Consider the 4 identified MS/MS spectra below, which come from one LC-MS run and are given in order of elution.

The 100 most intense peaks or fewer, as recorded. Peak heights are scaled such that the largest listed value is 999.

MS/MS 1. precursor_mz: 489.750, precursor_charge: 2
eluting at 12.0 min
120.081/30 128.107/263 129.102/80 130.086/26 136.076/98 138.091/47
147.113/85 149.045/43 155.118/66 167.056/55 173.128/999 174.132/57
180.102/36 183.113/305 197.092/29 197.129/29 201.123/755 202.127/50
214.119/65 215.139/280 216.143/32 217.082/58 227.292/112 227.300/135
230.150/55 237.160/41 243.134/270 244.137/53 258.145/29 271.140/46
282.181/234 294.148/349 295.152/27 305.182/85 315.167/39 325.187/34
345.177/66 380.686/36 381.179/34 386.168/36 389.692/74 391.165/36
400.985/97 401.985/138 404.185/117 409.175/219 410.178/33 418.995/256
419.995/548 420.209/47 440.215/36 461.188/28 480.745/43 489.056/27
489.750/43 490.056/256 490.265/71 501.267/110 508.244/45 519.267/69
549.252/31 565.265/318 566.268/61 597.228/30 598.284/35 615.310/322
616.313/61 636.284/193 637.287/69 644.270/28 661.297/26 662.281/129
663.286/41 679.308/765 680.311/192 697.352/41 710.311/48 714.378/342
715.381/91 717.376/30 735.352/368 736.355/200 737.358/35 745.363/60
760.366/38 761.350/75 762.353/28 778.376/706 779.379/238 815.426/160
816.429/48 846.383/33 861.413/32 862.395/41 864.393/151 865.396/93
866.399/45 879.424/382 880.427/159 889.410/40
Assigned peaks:
y1	147.113
y2	294.148
y3	409.175
y4	508.244
y5	565.265
y6	679.308
y7	778.376
y7(2+)	389.692
y8	879.424
y8(2+)	440.215
b2	201.123
y1-H2O	129.102
y1-NH3	130.086
y2-CH4SO	230.150
y3-CH4SO	345.177
y3-H2O	391.165
y5-CH4SO	501.267
y6-CH4SO	615.310
y6-H2O	661.297
y6-NH3	662.281
y7-CH4SO	714.378
y7-H2O	760.366
y7-NH3	761.350
y7-H2O(2+)	380.686
y7-NH3(2+)	381.179
y8-CH4SO	815.426
y8-H2O	861.413
y8-NH3	862.395
b2-H2O	183.113
b3-H2O	282.181
a2	173.128
prec-H2O(2+)	480.745
prec(2+)	489.750
int VN	214.119
int VNG	271.140
int TVN	315.167
int NGVD	386.168
a2 M+1	174.132
b2 M+1	202.127
y2 M+1	295.152
y3 M+1	410.178
y5 M+1	566.268
y6-CH4SO M+1	616.313
y6-NH3 M+1	663.286
y6 M+1	680.311
y7-CH4SO M+1	715.381
y7-NH3 M+1	762.353
y7 M+1	779.379
y8-CH4SO M+1	816.429
y8 M+1	880.427
Rank 1: VTVNGVDM[Oxidation]K (confidence 0.99)
PTMs: oxidation on M8
Molecular formula: C40H71N11O15S
Monoisotopic mass: 977.4852 Da
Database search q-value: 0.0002
Precursor neutral mass: 977.485 Da

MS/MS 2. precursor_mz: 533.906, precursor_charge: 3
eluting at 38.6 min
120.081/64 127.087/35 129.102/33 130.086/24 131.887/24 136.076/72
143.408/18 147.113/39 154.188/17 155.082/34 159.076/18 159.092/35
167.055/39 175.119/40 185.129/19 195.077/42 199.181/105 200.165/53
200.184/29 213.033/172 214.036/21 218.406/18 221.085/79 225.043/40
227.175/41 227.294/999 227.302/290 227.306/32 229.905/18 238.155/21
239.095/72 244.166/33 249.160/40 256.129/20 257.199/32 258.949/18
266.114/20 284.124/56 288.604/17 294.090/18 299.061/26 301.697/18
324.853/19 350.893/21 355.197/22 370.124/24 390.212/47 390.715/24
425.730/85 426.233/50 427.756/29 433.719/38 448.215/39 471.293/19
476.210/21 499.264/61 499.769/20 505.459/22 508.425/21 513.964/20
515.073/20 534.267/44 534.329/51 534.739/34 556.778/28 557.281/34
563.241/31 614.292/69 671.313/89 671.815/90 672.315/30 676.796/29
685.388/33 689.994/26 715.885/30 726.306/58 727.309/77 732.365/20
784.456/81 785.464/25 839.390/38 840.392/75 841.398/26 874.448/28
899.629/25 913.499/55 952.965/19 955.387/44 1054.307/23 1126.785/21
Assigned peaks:
y1	175.119
y6(2+)	390.212
y7(2+)	425.730
y8(2+)	499.264
y9(2+)	556.778
y10(2+)	614.292
y11(2+)	671.313
Imm-F	120.081
y6(2+) M+1	390.715
y7(2+) M+1	426.233
y8(2+) M+1	499.769
y9(2+) M+1	557.281
y11(2+) M+1	671.815
y11(2+) M+2	672.315
Rank 1: EENDDFASFRVDR (confidence 0.90)
PTMs: none
Molecular formula: C67H98N20O26
Monoisotopic mass: 1598.6961 Da
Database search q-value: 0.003
Precursor neutral mass: 1598.696 Da

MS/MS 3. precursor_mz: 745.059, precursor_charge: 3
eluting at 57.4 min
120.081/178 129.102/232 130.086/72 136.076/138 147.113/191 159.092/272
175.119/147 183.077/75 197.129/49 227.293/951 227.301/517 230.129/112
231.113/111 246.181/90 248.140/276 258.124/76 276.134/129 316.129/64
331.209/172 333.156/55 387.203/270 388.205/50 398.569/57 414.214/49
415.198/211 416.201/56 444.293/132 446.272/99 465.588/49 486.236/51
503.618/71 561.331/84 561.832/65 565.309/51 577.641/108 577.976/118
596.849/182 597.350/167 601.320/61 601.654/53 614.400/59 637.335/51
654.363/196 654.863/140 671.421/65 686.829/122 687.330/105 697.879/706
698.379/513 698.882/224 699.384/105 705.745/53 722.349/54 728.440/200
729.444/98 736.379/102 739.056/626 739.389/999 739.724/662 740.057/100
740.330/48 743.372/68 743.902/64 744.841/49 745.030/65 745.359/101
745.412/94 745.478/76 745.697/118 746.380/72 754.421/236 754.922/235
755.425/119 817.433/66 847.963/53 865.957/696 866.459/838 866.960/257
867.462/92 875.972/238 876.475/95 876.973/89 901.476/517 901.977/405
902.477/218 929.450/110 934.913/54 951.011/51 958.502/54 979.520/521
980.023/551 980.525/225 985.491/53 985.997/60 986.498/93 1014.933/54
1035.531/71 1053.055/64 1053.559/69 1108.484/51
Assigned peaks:
y1	147.113
y2	246.181
y14(2+)	817.433
y15(2+)	865.957
y16(2+)	901.476
y17(2+)	951.011
y18(2+)	979.520
y19(2+)	1053.055
b2	276.134
b3	333.156
y1-H2O	129.102
y1-NH3	130.086
b2-H2O	258.124
b3-NH3	316.129
b4-H2O	414.214
b4-NH3	415.198
b5-NH3	486.236
b17-NH3(2+)	929.450
b18-H2O(2+)	985.491
a2	248.140
prec-H2O(3+)	739.056
prec-NH3(3+)	739.389
Imm-F	120.081
b4-NH3 M+1	416.201
prec-NH3(3+) M+1	739.724
prec-NH3(3+) M+2	740.057
y15(2+) M+1	866.459
y15(2+) M+2	866.960
y15(2+) M+3	867.462
y16(2+) M+1	901.977
y16(2+) M+2	902.477
y18(2+) M+1	980.023
y18(2+) M+2	980.525
b18-H2O(2+) M+1	985.997
b18-H2O(2+) M+2	986.498
y19(2+) M+1	1053.559
Rank 1: QFGVAPFTIARNADQEELVK (confidence 0.90)
PTMs: none
Molecular formula: C100H157N27O31
Monoisotopic mass: 2232.1539 Da
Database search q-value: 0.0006
Precursor neutral mass: 2232.155 Da

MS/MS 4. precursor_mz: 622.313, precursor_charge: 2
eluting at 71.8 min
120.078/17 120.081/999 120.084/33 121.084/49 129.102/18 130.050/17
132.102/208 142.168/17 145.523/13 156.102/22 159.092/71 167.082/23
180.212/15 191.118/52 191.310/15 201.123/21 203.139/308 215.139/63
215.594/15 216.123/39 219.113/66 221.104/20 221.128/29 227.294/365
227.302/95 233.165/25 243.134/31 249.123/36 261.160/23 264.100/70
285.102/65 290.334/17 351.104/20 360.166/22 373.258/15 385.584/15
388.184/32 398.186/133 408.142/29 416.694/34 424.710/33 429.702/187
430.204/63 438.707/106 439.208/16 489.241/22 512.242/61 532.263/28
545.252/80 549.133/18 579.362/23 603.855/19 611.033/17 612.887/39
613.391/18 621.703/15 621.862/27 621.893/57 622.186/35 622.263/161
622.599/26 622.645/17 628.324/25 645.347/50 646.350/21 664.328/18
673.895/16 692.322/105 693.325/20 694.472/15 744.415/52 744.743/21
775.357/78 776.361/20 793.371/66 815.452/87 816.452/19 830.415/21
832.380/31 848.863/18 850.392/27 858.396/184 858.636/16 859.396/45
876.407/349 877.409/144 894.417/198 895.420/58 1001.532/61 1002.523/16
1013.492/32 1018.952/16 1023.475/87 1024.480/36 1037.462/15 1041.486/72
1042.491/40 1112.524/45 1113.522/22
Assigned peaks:
y1	132.102
y2	203.139
b2	285.102
b3	398.186
b4	545.252
b5	692.322
b6	793.371
b7	894.417
b8	1041.486
b9	1112.524
b2-CH4SO	221.104
b5-CH4SO	628.324
b6-H2O	775.357
b6-H2O(2+)	388.184
b7-CH4SO	830.415
b7-H2O	876.407
b7-H2O(2+)	438.707
b8-H2O	1023.475
b8-H2O(2+)	512.242
a5	664.328
a8	1013.492
int FA-CO	191.118
int FA	219.113
int FT-CO	221.128
int IF-CO	233.165
int FT	249.123
int IF	261.160
Imm-F	120.081
Imm-F M+1	121.084
b7-H2O(2+) M+1	439.208
b5 M+1	693.325
b6-H2O M+1	776.361
b7-H2O M+1	877.409
b7 M+1	895.420
b8-H2O M+1	1024.480
b8 M+1	1042.491
b9 M+1	1113.522
Rank 1: M[Oxidation]HIFFTTFAL (confidence 0.99)
PTMs: oxidation on M1
Molecular formula: C61H86N12O14S
Monoisotopic mass: 1242.6107 Da
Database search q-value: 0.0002
Precursor neutral mass: 1242.611 Da
Apparently also in the isolation window: ELWAVLNGWR, 2+, precursor 622.33. Ions: b2 243.134, y4 532.263, y5 645.347, y6 744.415, y7 815.452, y8 1001.532

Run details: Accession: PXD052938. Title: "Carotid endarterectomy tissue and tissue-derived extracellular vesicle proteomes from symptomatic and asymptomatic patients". Sample from Homo sapiens. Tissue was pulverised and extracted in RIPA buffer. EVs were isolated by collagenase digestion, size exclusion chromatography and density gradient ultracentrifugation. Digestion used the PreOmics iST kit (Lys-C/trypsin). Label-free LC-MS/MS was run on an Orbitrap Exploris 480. Protein cleavage by trypsin. Acquired on Orbitrap Exploris 480 with HCD.